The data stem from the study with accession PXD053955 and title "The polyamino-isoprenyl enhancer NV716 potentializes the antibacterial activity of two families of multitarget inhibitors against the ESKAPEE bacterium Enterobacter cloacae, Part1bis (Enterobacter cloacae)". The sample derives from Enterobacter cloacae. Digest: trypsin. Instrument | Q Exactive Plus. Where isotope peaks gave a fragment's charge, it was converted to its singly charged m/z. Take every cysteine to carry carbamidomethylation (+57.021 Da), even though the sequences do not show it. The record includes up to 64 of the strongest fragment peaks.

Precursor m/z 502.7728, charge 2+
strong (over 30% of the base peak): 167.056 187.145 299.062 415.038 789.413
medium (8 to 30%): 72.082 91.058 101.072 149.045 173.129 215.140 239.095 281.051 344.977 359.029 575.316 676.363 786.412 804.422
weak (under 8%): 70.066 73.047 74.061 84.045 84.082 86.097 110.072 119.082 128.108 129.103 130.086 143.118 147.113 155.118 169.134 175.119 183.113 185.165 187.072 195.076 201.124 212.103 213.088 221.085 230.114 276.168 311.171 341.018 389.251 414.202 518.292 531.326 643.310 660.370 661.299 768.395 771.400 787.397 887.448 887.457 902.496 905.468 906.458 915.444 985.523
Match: VTQTGELTR
Est. probability: 0.99
Lower-ranked matches: none found
PTMs: none
Precursor mass error: +1.2 ppm
Explained intensity: 26%
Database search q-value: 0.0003
Observed mass: 1003.531 Da
Residues the ladder does not order: none
Fragment matches:
175.12  y1
276.17  y2
389.25  y3
518.29  y4
575.32  y5
676.36  y6
804.42  y7
905.47  y8
201.12  b2
786.41  y7-H2O
787.40  y7-NH3
887.46  y8-H2O
183.11  b2-H2O
311.17  b3-H2O
173.13  a2
72.08  imm V
74.06  imm T
84.05  imm E-H2O
86.10  imm L/I
101.07  imm Q